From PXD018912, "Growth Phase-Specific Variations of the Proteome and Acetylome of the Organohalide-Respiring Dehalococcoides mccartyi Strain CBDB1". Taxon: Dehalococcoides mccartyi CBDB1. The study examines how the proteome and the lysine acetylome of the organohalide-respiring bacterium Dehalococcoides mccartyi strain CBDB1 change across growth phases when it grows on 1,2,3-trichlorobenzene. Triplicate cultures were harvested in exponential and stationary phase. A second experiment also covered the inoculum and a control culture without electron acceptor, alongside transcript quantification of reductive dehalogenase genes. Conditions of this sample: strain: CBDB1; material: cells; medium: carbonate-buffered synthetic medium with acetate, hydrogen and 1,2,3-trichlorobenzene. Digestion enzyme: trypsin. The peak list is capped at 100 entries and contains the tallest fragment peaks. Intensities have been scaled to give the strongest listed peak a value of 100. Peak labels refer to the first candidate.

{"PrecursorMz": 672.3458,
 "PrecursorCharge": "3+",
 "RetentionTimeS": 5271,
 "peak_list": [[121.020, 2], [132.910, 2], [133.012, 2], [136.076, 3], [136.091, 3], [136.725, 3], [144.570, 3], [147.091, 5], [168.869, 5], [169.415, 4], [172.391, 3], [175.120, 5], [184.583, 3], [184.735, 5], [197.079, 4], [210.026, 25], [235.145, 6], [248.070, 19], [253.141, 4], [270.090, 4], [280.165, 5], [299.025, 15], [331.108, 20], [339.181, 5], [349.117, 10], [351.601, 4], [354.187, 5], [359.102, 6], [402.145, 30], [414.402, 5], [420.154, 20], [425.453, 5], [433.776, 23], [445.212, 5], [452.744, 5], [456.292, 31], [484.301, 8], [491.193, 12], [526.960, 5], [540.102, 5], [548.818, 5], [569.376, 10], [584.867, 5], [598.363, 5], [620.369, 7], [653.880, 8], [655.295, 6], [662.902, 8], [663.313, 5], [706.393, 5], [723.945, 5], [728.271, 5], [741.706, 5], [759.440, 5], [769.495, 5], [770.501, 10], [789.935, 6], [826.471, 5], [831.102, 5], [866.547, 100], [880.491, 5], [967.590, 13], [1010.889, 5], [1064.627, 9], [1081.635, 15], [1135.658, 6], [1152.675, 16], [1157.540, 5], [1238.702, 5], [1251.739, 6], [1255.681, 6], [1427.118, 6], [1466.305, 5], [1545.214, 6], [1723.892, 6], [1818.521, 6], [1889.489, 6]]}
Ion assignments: y1 +R at 175.120; y4 +PAL at 456.292; y5 +L at 569.376; y7 +SL at 769.495; y8 +P at 866.547; y8^2 at 433.776; y9 +T at 967.590; y9^2 at 484.301; y10 +N at 1081.635; y11 +A at 1152.675; y12 +V at 1251.739; b2 +[Carbamyl]-GM[Oxidation] at 248.070; b3 +T at 349.117; b4 +A at 420.154; b5 +A at 491.193; y2-NH3^2 at 136.091; y11-NH3 at 1135.658; y16-NH3^2 at 789.935; b3-H2O at 331.108; b4-H2O at 402.145
Leading candidate: [Carbamyl]-GM[Oxidation]TAAGESVANTPSLLPALR
How sure: probable
PTMs: carbamylation on the N-terminus and oxidation on M2; Elemental formula: C84H143N25O30S; Precursor error: +0.1 ppm; Matched intensity: 53%; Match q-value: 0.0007; Stretches of unproven order: G1-M2, G6-S8, S14-L15, P17-L19